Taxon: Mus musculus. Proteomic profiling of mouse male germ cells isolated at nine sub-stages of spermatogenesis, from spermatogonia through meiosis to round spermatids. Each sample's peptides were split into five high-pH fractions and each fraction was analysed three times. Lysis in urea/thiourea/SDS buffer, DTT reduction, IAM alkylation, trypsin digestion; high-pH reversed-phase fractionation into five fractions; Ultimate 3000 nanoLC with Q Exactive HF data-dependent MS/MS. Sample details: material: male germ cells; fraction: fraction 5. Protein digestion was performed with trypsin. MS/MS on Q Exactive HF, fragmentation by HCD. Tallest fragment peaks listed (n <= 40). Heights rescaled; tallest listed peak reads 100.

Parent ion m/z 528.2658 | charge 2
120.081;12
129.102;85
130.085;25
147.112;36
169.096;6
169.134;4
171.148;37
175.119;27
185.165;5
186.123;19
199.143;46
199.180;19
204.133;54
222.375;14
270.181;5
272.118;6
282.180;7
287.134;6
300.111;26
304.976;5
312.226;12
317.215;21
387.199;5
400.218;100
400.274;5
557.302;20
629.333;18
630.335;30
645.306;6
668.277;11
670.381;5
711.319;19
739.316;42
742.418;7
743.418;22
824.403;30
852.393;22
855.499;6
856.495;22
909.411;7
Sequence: C(pyrocam)RPSPSALGK [75%]
Precursor neutral mass: 1054.517 Da
Assignments: [(129.10, "y1-H2O"), (130.09, "y1-NH3"), (147.11, "y1"), (186.12, "y2-H2O"), (204.13, "y2"), (272.12, "a2"), (300.11, "b2"), (317.22, "y3"), (668.28, "b6"), (711.32, "a7"), (739.32, "b7"), (824.40, "a8"), (852.39, "b8"), (909.41, "b9")]